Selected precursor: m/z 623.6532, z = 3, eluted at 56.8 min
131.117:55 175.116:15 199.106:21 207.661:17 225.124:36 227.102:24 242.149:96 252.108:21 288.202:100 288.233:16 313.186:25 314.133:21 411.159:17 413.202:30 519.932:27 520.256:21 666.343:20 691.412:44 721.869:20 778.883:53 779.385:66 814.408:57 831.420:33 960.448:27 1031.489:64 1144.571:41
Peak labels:
175.116: y1
199.106: internal-PE-CO
225.124: b2-NH3
227.102: internal-PE
242.149: b2
288.202: y2
313.186: b3
314.133: internal-PES
413.202: internal-PESV
778.883: y13++
779.385: y13++ 13C
814.408: y14++
960.448: y7
1031.489: y8
1144.571: y9
Rank 1: LQAPESVLAEHYQDLR
Confidence in the match: 99%
PTMs: none
Monoisotopic mass: 1867.9428 Da
Precursor error: -2.7 ppm
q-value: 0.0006
Protein: Nucleoside diphosphate kinase, mitochondrial (NME4, O00746)
Residues: 74-89
Measured neutral mass: 1867.938 Da
Cleavage: one end was not made by the enzyme

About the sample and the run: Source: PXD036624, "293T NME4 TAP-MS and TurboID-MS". Derived from Homo sapiens. The sample: strain: HEK293T; material: cells; treatment: bait: NME4. Protein digestion was performed with trypsin. Instrument: Q Exactive HF, HCD.